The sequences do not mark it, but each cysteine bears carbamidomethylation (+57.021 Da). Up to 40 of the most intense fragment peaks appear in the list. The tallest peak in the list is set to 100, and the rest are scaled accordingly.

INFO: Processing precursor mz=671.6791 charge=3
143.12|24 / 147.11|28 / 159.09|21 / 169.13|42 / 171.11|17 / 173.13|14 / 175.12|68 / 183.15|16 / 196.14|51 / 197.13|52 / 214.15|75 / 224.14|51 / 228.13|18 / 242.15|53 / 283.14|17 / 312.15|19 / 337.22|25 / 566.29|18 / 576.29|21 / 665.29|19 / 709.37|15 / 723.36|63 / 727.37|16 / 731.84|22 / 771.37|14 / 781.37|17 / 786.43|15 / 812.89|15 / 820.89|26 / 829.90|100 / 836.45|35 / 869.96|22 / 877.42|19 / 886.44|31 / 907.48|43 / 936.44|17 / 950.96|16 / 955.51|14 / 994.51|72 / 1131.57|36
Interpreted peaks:
175.12  y1 +R
576.29  y4 +QCL
723.36  y5 +F
836.45  y6 +I
907.48  y7 +A
994.51  y8 +S
1131.57  y9 +H
566.29  y9++
731.84  y12++ +DSE
781.37  y13++ +V
829.90  y14++ +P
886.44  y15++ +I
242.15  b2 +QI
820.89  y14-H2O++
224.14  b2-H2O
337.22  b3-H2O
214.15  a2
169.13  internal PV-CO
197.13  internal PV
665.29  internal PVDSEH
Call: QIIPVDSEHSAIFQCLR
Confidence: very high, 99%
Lower-ranked matches: nothing close
Formula: C88H141N25O27S
Theoretical neutral mass: 2012.0149 Da
Intensity explained: 69%
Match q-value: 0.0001
Residues the ladder does not order: Q1-I2, D6-E8, Q14-L16

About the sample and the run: Species of origin: Moorella thermoacetica ATCC 39073. Experimental condition: strain: ATCC 39073; material: spores; treatment: sporulation at 55 °C; medium: meat liver agar; extract: total spore protein extract. The digestion used trypsin. How were the spectra acquired? On Exactive Plus, using HCD.